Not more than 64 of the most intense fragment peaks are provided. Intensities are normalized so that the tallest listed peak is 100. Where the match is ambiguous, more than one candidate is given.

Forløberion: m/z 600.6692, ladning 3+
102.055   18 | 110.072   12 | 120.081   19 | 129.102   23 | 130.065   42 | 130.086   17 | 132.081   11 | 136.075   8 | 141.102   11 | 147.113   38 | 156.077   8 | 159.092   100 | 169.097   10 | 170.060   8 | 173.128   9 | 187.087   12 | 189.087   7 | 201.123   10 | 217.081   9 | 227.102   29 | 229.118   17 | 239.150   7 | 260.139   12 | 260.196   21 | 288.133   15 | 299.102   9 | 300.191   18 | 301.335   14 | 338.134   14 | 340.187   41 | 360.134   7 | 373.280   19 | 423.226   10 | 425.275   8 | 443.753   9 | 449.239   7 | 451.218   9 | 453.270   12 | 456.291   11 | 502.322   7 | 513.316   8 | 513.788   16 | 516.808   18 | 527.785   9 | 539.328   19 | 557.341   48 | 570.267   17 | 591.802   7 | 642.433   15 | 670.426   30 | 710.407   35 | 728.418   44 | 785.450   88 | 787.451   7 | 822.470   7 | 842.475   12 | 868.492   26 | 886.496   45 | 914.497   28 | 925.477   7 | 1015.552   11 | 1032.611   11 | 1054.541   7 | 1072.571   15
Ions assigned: immonium E (102.055), b2-NH3^2 (120.081), y1-H2O (129.102), y1-NH3 (130.086), y1 (147.113), immonium W (159.092), internal SL-CO (173.128), internal DT-CO (189.087), internal SL (201.123), internal DT (217.081), internal EP (227.102), internal LD (229.118), b2-NH3 (239.150), internal TW-CO (260.139), y2 (260.196), internal TW (288.133), y5^2 (300.191), internal PEL (340.187), y3 (373.280), b8^2 (443.753), y7-NH3^2 (449.239), internal PELL (453.270), b4 (456.291), y4 (502.322), b9-H2O^2 (527.785), b5-H2O (539.328), b5 (557.341), a6 (642.433), b6 (670.426), y6-H2O (710.407), y6 (728.418), b7 (785.450), b8-H2O (868.492), b8 (886.496), y7 (914.497), y8 (1015.552), b9 (1072.571)
Suggested sequence: VRSLTLDTWEPELLK (very high, 99%)
Mods: none; Monoisotopic mass: 1798.9829 Da; Share of listed intensity explained: 74%; Backbone bonds with an ion: 11 of 14; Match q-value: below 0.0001; Protein match: Arf-GAP with coiled-coil, ANK repeat and PH domain-containing protein 2 (Acap2, Q6ZQK5); Protein positions: 451-465; Taxon: Mus musculus; Observed mass: 1798.986 Da; Residues the ladder does not order: V1-L4

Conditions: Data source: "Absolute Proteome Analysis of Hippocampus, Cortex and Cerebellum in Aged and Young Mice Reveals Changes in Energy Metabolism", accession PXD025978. The biological source of the sample is Mus musculus. The protease used was trypsin. Precursors were fragmented using HCD; instrument: Q Exactive HF.